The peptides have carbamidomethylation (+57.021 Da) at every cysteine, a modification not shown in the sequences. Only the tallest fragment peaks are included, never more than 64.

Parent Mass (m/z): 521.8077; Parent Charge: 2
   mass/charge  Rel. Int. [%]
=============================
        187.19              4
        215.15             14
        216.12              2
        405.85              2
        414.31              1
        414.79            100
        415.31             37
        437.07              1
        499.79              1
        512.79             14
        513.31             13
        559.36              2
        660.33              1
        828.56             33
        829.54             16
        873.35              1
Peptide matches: {"LTPATGELLK": 0.90}
Modified residues: none | Mass error: -5.9 ppm | Intensity explained: 75% | Cleavages seen: 1 of 9
What each peak is:
m/z 187.19: a_2
m/z 215.15: b_2
m/z 414.79: y_8++
m/z 512.79: prec-H2O++
m/z 828.56: y_8
m/z 829.54: y_8 isotope

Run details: The sample originates from Prymnesium parvum. Protease for the digest: trypsin. Mass spectrometer: Orbitrap Fusion. Fragmentation method: CID. Fragment m/z values are accurate only to about 0.5.